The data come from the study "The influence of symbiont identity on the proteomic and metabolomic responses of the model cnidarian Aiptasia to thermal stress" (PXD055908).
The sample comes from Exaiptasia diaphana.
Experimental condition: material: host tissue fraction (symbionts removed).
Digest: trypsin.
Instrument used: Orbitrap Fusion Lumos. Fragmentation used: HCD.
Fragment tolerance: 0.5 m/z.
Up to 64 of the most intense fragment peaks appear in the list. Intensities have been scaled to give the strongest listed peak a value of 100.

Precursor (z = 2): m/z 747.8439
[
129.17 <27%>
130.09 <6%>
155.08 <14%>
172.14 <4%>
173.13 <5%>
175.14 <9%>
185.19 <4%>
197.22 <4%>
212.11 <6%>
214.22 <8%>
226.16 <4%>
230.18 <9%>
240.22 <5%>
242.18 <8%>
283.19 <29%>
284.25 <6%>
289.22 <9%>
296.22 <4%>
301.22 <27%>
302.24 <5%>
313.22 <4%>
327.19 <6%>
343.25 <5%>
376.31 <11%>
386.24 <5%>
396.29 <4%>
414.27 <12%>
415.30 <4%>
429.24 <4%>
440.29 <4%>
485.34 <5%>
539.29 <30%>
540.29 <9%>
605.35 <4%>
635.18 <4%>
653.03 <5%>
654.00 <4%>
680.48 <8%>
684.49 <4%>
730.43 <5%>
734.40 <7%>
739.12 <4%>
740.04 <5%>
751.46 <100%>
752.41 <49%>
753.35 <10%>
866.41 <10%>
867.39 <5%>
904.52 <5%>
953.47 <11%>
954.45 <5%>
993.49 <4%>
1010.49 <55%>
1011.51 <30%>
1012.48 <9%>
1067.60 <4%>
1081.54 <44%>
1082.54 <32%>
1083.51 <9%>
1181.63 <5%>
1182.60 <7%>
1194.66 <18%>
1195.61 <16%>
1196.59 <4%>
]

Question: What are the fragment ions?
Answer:
* 175.14 = y1 +R
* 289.22 = y2 +N
* 376.31 = y3 +S
* 539.29 = y4 +Y
* 751.46 = y6 +PD
* 866.41 = y7 +D
* 953.47 = y8 +S
* 1010.49 = y9 +G
* 1081.54 = y10 +A
* 1194.66 = y11 +L
* 173.13 = b2 +AT
* 301.22 = b3 +Q
* 414.27 = b4 +L
* 485.34 = b5 +A
* 734.40 = y6-NH3
* 993.49 = y9-NH3
* 155.08 = b2-H2O
* 283.19 = b3-H2O
* 396.29 = b4-H2O
* 386.24 = a4
* 415.30 = b4 13C
* 540.29 = y4 13C
* 752.41 = y6 13C
* 867.39 = y7 13C
* 954.45 = y8 13C
* 1011.51 = y9 13C
* 1082.54 = y10 13C
* 1195.61 = y11 13C

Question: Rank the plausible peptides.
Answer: ATQLAGSDPDYSNR - almost certain

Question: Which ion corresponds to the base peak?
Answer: mz=751.46; ion=y6; description=the last 6 residues (PDYSNR), charge 1+

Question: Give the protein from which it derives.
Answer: Catalase (A0A913WTG8), residues 248 to 261 (other genes whose proteins hold it: 1).

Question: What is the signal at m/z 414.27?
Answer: m/z: 414.27 | Ion: b4 | Description: the first 4 residues (ATQL), charge 1+